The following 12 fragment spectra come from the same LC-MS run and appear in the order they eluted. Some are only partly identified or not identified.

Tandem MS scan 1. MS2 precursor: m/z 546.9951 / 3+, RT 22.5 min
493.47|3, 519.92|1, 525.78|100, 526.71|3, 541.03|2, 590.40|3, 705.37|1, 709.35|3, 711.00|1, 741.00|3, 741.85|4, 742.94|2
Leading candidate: (+229.16)-AK(+229.16)M(+15.99)EDTLK(+229.16) (confidence 90%)
Modifications: a TMT 6/10/11-plex tag on the N-terminus, a TMT 6/10/11-plex tag on K2, oxidation on M3 and a TMT 6/10/11-plex tag on K8
Molecular formula: C63[13C]12H130N13[15N]3O21S
Calculated mass: 1637.9631 Da
Precursor error: +0.2 ppm
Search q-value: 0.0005
Protein match: Glycine--tRNA ligase (GARS1, P41250)
Identified fragments: 525.78 (b5^2) | 590.40 (y3) | 705.37 (y4)

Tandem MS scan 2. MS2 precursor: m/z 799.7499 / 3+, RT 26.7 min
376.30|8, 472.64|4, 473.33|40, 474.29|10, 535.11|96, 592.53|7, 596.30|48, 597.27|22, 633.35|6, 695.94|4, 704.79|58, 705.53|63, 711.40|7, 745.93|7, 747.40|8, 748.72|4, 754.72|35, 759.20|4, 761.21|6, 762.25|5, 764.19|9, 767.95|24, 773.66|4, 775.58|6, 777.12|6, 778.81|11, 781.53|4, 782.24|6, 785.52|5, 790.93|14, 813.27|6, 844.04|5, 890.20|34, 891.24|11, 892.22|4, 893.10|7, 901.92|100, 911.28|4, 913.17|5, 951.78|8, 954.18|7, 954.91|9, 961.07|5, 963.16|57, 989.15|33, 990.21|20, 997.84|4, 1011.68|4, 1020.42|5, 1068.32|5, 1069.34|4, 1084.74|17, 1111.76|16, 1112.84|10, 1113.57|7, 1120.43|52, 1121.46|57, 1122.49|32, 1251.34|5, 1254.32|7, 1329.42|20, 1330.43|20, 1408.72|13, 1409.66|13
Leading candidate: (+229.16)-GADC(+57.02)QEVPQDK(+229.16)DGYK(+229.16) (confidence 99%)
Modifications: a TMT 6/10/11-plex tag on the N-terminus, carbamidomethylation on C4, a TMT 6/10/11-plex tag on K11 and a TMT 6/10/11-plex tag on K15
Molecular formula: C94[13C]12H168N23[15N]3O34S
Calculated mass: 2396.2251 Da
Precursor error: +1.2 ppm
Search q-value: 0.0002
Protein match: Transcriptional regulator ATRX (ATRX, P46100)
Identified fragments: 901.92 (b12^2) | 535.11 (y5^2 or b8-H2O^2) | 704.79 (y8^2) | 963.16 (y12^2) | 596.30 (y3) | 473.33 (b3) | 754.72 (y9^2) | 890.20 (b6) | 989.15 (b7) | 597.27 (y3 13C) | 1329.42 (b10) | 1330.43 (b10 13C) | 990.21 (b7 13C) | 1408.72 (y8) | 1409.66 (y8 13C) | 891.24 (b6 13C) | 474.29 (b3 13C) | 376.30 (y1) | 711.40 (y4) | 761.21 (b5) | 633.35 (b4) | 844.04 (b11^2) | 1020.42 (y13^2)

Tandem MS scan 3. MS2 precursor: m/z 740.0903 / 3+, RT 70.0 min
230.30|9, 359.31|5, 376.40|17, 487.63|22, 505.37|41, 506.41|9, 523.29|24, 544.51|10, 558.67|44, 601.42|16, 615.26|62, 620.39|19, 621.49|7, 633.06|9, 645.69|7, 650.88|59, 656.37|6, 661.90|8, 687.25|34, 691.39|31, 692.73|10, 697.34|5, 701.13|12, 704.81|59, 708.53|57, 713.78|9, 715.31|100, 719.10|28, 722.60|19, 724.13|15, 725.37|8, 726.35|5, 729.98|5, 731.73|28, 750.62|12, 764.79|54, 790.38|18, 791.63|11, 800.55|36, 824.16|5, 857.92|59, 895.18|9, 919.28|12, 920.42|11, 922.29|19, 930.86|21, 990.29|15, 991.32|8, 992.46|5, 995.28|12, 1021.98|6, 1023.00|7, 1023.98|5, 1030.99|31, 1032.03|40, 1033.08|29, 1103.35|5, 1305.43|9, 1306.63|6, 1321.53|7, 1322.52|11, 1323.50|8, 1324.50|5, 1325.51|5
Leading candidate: (+229.16)-EAGK(+229.16)EAALAEVADEK(+229.16) (confidence 99%)
Modifications: a TMT 6/10/11-plex tag on the N-terminus, a TMT 6/10/11-plex tag on K4 and a TMT 6/10/11-plex tag on K15
Molecular formula: C88[13C]12H167N20[15N]3O32
Calculated mass: 2217.2461 Da
Precursor error: +1.3 ppm
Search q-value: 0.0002
Protein match: Condensin complex subunit 2 (NCAPH, Q15003)
Identified fragments: 715.31 (b10^2) | 615.26 (b8^2) | 650.88 (b9^2) | 857.92 (b13^2) | 764.79 (b11^2) | 558.67 (b7^2) | 505.37 (y2) | 691.39 (y4) | 523.29 (b6^2) | 930.86 (y14^2) | 620.39 (y3) | 790.38 (y5) | 376.40 (y1) | 895.18 (y13^2) | 506.41 (y2 13C) | 621.49 (y3 13C)

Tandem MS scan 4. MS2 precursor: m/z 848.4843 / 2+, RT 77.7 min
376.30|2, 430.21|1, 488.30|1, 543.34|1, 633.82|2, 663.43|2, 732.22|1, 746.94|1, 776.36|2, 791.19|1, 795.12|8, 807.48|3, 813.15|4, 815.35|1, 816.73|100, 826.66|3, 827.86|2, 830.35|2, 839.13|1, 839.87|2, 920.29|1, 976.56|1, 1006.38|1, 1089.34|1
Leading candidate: (+229.16)-EALM(+15.99)TELSTVK(+229.16) (confidence 90%)
Modifications: a TMT 6/10/11-plex tag on the N-terminus, oxidation on M4 and a TMT 6/10/11-plex tag on K11
Molecular formula: C68[13C]8H132N14[15N]2O24S
Calculated mass: 1694.9530 Da
Precursor error: +0.6 ppm
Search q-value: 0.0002
Protein match: Early endosome antigen 1 (EEA1, Q15075)
Identified fragments: 376.30 (y1)

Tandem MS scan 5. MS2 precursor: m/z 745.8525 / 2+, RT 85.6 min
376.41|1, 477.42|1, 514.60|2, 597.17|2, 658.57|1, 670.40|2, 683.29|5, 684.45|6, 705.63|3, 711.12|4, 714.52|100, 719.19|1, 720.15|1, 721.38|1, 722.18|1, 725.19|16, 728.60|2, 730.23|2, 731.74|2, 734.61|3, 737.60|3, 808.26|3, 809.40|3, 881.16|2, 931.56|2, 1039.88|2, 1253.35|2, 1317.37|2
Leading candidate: (+229.16)-M(+15.99)ANMDFVFDR (confidence 40%); or (+229.16)-MANM(+15.99)DFVFDR (confidence 15%)
Positional isomers that this scan does not fully resolve.
Identified fragments (top candidate): 683.29 (y5) | 808.26 (b5)

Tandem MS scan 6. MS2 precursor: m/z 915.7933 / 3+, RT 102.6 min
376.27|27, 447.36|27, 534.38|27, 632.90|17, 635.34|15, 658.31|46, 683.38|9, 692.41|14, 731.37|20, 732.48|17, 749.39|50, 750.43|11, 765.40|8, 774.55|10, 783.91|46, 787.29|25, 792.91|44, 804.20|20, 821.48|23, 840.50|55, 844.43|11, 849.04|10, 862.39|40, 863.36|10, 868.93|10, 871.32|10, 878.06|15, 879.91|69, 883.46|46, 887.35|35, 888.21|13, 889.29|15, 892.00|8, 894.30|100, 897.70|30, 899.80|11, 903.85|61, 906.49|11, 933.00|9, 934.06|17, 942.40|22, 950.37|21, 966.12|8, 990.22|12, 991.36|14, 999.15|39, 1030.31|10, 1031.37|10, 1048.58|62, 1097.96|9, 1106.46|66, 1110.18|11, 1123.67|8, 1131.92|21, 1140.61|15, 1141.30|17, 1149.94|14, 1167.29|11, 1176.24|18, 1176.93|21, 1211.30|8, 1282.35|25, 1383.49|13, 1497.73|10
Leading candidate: (+229.16)-DEAIYEC(+57.02)TATNSLGEINTSAK(+229.16) (confidence 99%)
Modifications: a TMT 6/10/11-plex tag on the N-terminus, carbamidomethylation on C7 and a TMT 6/10/11-plex tag on K21
Molecular formula: C110[13C]8H191N27[15N]2O43S
Calculated mass: 2744.3580 Da
Precursor error: +0.0 ppm
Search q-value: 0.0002
Protein match: Receptor-type tyrosine-protein phosphatase F (PTPRF, P10586)
Identified fragments: 1106.46 (b18^2) | 1048.58 (y8) | 840.50 (b13-H2O^2) | 749.39 (y5) | 783.91 (b12-H2O^2) | 658.31 (b4) | 792.91 (b12^2) | 862.39 (y6) | 999.15 (b16^2) | 534.38 (y3) | 376.27 (y1) | 447.36 (y2) | 821.48 (b5) | 942.40 (b15^2) | 950.37 (b6) | 731.37 (y5-H2O) | 878.06 (b14^2) | 635.34 (y4) | 991.36 (y7) | 1149.94 (b19^2) | 692.41 (b10^2) | 1383.49 (b10) | 990.22 (b16-H2O^2) | 844.43 (y6-H2O) | 750.43 (y5 13C) | 868.93 (b14-H2O^2) | 1497.73 (b11) | 863.36 (y6 13C) | 683.38 (b10-H2O^2)

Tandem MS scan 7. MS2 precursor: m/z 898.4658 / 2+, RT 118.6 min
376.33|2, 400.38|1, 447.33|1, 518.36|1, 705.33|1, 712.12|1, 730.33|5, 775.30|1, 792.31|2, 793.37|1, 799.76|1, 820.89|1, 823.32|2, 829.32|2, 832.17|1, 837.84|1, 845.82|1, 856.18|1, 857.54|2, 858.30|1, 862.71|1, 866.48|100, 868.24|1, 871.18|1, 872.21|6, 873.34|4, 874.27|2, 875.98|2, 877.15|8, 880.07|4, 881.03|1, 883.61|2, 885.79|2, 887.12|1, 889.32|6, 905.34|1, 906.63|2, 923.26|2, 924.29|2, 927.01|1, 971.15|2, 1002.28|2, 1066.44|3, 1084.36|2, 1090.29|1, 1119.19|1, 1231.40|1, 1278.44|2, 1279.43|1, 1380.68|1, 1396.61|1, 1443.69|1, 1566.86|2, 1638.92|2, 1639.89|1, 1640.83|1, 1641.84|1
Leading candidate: (+229.16)-GLASGDVAAIFM(+15.99)ENR (confidence 90%)
Modifications: a TMT 6/10/11-plex tag on the N-terminus and oxidation on M12
Molecular formula: C74[13C]4H127N20[15N]O25S
Calculated mass: 1794.9137 Da
Precursor error: +1.8 ppm
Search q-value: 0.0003
Protein match: Long-chain fatty acid transport protein 4 (SLC27A4, Q6P1M0)
Identified fragments: 889.32 (precursor-H2O^2) | 730.33 (b6) | 1084.36 (b10)

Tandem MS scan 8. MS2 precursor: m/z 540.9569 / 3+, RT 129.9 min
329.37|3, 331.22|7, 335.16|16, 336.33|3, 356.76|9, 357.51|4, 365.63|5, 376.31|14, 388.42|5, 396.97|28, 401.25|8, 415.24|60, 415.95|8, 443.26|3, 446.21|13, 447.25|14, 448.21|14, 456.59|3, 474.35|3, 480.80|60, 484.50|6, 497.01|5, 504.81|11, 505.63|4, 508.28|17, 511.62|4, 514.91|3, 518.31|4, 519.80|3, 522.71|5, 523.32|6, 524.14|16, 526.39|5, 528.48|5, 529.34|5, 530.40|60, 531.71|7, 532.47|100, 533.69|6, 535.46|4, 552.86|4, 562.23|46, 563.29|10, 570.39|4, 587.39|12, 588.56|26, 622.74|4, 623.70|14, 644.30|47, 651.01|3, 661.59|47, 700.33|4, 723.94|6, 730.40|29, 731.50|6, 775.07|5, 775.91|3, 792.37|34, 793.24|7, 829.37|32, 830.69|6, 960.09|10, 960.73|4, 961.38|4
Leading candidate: (+229.16)-NVTWVMVNLC(+57.02)R (confidence 99%)
Modifications: a TMT 6/10/11-plex tag on the N-terminus and carbamidomethylation on C10
Molecular formula: C68[13C]4H118N19[15N]O18S2
Calculated mass: 1619.8479 Da
Precursor error: +0.6 ppm
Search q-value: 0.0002
Protein match: Importin subunit alpha-3 (KPNA4, O00629)
Identified fragments: 415.24 (a2 or b5^2) | 480.80 (b6^2) | 530.40 (b7^2) | 644.30 (b9^2) | 562.23 (y4) | 792.37 (y6) | 829.37 (b5) | 730.40 (b4) | 396.97 (y6^2) | 335.16 (y2) | 448.21 (y3) | 446.21 (y7^2) | 587.39 (b8^2) | 563.29 (y4 13C) | 793.24 (y6 13C) | 331.22 (y5^2) | 723.94 (b10^2) | 731.50 (b4 13C) | 443.26 (b2)

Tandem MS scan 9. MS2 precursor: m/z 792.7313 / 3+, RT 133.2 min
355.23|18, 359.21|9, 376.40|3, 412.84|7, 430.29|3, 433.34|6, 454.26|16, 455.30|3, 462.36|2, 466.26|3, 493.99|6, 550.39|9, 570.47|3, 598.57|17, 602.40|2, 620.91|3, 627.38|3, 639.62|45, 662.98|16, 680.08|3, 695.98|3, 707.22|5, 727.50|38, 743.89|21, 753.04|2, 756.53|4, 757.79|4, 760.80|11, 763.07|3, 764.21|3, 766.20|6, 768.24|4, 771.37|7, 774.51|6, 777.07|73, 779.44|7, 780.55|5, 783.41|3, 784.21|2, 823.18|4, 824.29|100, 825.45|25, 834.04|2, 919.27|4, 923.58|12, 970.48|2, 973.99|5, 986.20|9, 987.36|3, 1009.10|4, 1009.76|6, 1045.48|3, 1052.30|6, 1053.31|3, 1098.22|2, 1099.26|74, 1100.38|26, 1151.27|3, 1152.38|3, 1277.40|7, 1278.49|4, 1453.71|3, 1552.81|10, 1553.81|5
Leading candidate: (+229.16)-DM(+15.99)ISMYLPGAEVPEPAAPSR (confidence 60%); or (+229.16)-DMISM(+15.99)YLPGAEVPEPAAPSR (confidence 40%)
Positional isomers that this scan does not fully resolve.
Protein match: Transcription factor SOX-2 (SOX2, P48431)
Identified fragments (top candidate): 824.29 (y8) | 1099.26 (b7) | 777.07 (b12^2) | 639.62 (y13^2) | 727.50 (y7 or b11^2) | 1100.38 (b7 13C) | 598.57 (y6) | 662.98 (b10^2) | 923.58 (y9) | 1552.81 (b12) | 550.39 (b7^2) | 359.21 (y3) | 986.20 (b6) | 973.99 (b16^2) | 987.36 (b6 13C) | 695.98 (y14^2) | 430.29 (y4) | 1453.71 (b11) | 462.36 (y9^2)

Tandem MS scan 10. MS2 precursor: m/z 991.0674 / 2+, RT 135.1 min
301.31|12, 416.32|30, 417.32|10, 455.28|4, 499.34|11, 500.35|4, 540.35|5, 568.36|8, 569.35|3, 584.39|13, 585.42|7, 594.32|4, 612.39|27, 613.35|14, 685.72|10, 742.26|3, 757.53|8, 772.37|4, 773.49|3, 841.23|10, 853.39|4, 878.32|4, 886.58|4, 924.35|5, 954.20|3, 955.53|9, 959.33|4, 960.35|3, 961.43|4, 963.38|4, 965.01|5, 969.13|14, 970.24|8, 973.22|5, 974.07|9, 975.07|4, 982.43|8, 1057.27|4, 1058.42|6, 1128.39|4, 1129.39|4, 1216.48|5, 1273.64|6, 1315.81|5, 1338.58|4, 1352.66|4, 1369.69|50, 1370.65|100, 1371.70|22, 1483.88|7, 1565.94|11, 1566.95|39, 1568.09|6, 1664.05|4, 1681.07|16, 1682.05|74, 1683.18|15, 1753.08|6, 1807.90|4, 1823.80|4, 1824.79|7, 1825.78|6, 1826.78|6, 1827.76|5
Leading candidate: (+229.16)-APTLPGSAATLQLDGLAR (confidence 90%)
Modifications: a TMT 6/10/11-plex tag on the N-terminus
Molecular formula: C84[13C]4H150N23[15N]O27
Calculated mass: 1980.1207 Da
Precursor error: -0.2 ppm
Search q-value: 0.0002
Protein match: Mediator of RNA polymerase II transcription subunit 16 (MED16, Q9Y2X0)
Identified fragments: 1369.69 (y14) | 1566.95 (y16-NH3) | 416.32 (y4) | 612.39 (b4) | 1681.07 (y17) | 613.35 (b4 13C) | 584.39 (a4) | 301.31 (b1) | 1565.94 (b14) | 499.34 (b3) | 841.23 (y17^2) | 685.72 (y14^2) | 417.32 (y4 13C) | 982.43 (precursor-H2O^2) | 1568.09 (y16-NH3 13C) | 594.32 (b4-H2O) | 772.37 (y7) | 500.35 (b3 13C) | 1664.05 (y17-NH3)

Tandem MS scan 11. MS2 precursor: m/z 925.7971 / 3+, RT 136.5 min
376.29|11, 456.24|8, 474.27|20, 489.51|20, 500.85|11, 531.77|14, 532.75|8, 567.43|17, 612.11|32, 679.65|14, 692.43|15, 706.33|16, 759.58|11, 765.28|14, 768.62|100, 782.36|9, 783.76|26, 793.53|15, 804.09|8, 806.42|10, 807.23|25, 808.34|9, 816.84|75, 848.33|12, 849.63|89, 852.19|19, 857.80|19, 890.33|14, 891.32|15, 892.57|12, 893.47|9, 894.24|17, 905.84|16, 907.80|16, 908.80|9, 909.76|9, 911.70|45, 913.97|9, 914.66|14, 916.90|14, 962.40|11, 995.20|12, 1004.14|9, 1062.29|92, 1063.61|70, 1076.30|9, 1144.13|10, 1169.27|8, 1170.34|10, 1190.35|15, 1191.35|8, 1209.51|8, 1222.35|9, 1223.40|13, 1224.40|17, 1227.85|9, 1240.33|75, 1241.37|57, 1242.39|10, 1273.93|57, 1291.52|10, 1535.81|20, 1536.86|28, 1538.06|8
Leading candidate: (+229.16)-M(+15.99)SEITTSSSAPFTQPLSSNEIFR (confidence 99%)
Modifications: a TMT 6/10/11-plex tag on the N-terminus and oxidation on M1
Molecular formula: C117[13C]4H192N29[15N]O42S
Calculated mass: 2774.3636 Da
Precursor error: +2.1 ppm
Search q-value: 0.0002
Protein match: DNA-directed RNA polymerase III subunit RPC3 (POLR3C, Q9BUI4)
Identified fragments: 768.62 (y13^2) | 1062.29 (y9) | 1240.33 (b10) | 1241.37 (b10 13C) | 807.23 (b5) | 852.19 (y7) | 706.33 (b4) | 905.84 (b15^2) | 1190.35 (y10) | 793.53 (b13^2) | 531.77 (y9^2) | 890.33 (b6-H2O) | 765.28 (y6) | 995.20 (b7) | 848.33 (b14-H2O^2) | 962.40 (b16^2) | 1291.52 (y11) | 1222.35 (b10-H2O) | 808.34 (b5 13C) | 1227.85 (b21^2) | 804.09 (y14^2) | 1191.35 (y10 13C) | 1169.27 (b9)

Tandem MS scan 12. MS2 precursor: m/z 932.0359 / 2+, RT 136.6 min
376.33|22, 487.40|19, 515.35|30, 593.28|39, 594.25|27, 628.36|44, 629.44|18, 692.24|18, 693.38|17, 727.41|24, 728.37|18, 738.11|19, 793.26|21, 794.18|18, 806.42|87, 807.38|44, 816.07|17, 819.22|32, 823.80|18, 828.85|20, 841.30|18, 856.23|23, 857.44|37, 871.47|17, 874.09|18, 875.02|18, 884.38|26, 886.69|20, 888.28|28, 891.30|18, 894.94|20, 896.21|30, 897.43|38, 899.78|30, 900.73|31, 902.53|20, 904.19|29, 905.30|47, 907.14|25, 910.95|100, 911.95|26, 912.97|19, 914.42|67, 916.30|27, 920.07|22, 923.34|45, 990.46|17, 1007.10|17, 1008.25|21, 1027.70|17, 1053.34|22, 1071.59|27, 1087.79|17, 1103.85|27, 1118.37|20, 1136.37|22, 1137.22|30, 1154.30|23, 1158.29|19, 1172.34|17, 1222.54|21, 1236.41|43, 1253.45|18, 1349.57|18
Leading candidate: (+229.16)-DGLIVETLTVGC(+57.02)K(+229.16) (confidence 99%)
Modifications: a TMT 6/10/11-plex tag on the N-terminus, carbamidomethylation on C12 and a TMT 6/10/11-plex tag on K13
Molecular formula: C76[13C]8H145N17[15N]2O25S
Calculated mass: 1862.0589 Da
Precursor error: -0.9 ppm
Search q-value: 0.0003
Protein match: Zinc finger MYND domain-containing protein 11 (ZMYND11, Q15326)
Identified fragments: 923.34 (precursor-H2O^2) | 628.36 (b4) | 593.28 (y3) | 515.35 (b3) | 727.41 (b5) | 376.33 (y1) | 793.26 (y5) | 487.40 (a3) | 629.44 (b4 13C) | 692.24 (y4)

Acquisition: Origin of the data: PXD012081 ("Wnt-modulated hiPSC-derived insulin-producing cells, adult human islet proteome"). The sample derives from Homo sapiens. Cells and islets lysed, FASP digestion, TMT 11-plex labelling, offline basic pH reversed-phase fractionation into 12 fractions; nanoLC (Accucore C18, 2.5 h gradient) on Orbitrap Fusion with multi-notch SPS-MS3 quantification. Sample conditions: run type: fraction series; material: hiPSC-derived pancreatic endocrine cells and adult pancreatic islets (mixed in TMT pool); extract: basic pH reversed-phase peptide fraction. Digestion of the proteins employed trypsin. Setup: Orbitrap Fusion, CID. Fragment m/z values are accurate only to about 0.5.